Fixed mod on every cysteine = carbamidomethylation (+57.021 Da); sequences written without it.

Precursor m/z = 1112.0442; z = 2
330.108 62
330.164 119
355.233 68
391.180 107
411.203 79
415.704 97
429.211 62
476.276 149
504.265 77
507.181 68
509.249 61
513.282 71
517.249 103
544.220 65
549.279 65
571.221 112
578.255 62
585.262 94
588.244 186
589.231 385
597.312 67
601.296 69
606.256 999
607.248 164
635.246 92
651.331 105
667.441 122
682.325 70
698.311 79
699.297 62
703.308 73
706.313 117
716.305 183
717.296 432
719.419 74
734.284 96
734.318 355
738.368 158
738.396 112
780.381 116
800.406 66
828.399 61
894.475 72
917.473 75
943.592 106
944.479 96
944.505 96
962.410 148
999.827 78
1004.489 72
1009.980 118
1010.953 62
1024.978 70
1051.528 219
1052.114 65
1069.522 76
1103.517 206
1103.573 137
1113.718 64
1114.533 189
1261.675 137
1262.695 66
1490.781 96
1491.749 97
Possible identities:
#1 SMSSNVQPMPIALESFIDEK | 90%
Mods: none | Molecular formula: C96H155N23O33S2 | Precursor error: +6.3 ppm | Matched intensity: 52% | Backbone bonds with an ion: 9 of 19 | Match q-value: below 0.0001 | Observed mass: 2222.074 Da | Residues whose order the peaks leave open: S1-N5, P8-M9, P10-I11, A12-E14, D18-K20
Annotation: 330.164 LES internal | 391.180 y3 | 429.211 SNVQ internal | 504.265 y4 | 507.181 b5 | 578.255 a6 | 588.244 b6-H2O | 589.231 b6-NH3 | 606.256 b6 | 651.331 y5 | 706.313 a7 | 716.305 b7-H2O | 717.296 b7-NH3 | 734.318 b7 | 738.368 y6 | 800.406 y14-H2O²⁺ | 962.410 b9 | 1051.528 y9 | 1103.517 p-NH3²⁺ | 1261.675 y11

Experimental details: This sample is of Adineta vaga origin. The sample: material: whole animal soluble protein extract. Protein digestion was performed with trypsin. For these measurements the instrument was timsTOF Pro.